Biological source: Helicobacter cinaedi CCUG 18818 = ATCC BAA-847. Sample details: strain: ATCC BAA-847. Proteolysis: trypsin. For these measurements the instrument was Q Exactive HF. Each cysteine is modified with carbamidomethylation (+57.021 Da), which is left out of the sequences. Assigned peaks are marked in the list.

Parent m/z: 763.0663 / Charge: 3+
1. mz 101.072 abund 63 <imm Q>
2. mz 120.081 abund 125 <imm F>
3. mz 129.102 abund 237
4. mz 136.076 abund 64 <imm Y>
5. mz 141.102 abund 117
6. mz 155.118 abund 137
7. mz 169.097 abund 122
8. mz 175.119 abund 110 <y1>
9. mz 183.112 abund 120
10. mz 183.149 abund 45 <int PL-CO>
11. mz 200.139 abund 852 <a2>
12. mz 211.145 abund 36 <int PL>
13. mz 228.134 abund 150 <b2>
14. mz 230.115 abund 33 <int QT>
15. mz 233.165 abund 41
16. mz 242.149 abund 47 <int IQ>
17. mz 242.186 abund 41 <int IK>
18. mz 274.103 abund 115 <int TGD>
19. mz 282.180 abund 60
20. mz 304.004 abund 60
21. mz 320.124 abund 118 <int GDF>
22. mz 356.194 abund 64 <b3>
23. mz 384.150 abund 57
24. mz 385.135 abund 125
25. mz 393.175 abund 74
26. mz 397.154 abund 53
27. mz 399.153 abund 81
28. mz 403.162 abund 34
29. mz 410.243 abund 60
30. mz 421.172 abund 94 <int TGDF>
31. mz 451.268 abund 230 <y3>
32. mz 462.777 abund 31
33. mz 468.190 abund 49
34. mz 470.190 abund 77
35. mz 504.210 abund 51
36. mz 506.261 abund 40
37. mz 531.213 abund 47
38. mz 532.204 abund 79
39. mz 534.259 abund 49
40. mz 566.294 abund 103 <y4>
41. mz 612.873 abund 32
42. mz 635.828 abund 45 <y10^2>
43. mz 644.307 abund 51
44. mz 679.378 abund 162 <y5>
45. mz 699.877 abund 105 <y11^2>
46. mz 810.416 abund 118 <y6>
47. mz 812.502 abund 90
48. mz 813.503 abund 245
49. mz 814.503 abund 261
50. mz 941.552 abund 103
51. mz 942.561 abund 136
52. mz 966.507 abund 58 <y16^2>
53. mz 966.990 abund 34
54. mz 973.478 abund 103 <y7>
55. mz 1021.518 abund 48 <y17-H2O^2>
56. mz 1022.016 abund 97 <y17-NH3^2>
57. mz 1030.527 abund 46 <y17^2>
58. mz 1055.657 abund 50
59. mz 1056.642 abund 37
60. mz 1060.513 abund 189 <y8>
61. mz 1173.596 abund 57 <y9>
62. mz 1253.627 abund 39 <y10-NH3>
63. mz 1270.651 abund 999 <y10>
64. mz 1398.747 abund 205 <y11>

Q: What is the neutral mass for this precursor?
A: Multiplying (m/z − 1.00728) by 3 gives a neutral mass of 2286.177 Da.

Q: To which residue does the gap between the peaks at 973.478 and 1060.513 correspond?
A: A residue mass of 87.032, that of serine (S), matches the observed gap of 87.035.

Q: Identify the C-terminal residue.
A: Arginine, i.e. R.

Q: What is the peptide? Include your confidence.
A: NIQTGDFIKPLSYMLDYIR - 99%

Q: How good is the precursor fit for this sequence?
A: By calculation the m/z is 763.0646, which means an error of +2.3 ppm.

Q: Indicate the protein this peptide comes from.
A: BsaWI restriction endonuclease type 2 domain-containing protein (HCBAA847_0387, A0AAI8QGD8), residues 228 to 246.